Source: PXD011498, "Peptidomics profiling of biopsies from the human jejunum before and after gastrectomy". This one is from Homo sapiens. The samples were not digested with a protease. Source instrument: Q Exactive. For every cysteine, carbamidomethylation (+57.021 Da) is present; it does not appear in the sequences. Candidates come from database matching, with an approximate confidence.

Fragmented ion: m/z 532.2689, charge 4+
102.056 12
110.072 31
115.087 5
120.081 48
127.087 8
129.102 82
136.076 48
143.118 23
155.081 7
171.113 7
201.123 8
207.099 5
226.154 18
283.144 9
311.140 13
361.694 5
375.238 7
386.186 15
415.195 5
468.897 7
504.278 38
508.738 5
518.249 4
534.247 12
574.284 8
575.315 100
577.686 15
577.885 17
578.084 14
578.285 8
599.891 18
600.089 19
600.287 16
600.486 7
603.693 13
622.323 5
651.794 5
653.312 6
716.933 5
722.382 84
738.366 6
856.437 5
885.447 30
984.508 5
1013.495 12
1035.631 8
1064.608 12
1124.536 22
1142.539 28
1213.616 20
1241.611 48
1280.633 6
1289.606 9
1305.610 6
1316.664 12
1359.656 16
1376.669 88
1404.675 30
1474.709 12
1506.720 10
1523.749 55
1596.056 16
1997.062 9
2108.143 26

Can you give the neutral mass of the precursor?
Computed: 2125.046 Da. Method: (m/z − 1.00728) × 4.

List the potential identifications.
PKCPKCNKEVYFAERVT
Confidence in the match: very strong

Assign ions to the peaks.
102.056,y1-18
120.081,immonium F
136.076,immonium Y
201.123,y2-18
226.154,b2
283.144,internal YF-28
311.140,internal YF
361.694,y6^2
375.238,y3
386.186,b3
468.897,b11^3
504.278,y4
575.315,y5
722.382,y6
885.447,y7
984.508,y8
1013.495,b8
1124.536,b9-18
1142.539,b9
1213.616,a10
1241.611,b10
1404.675,b11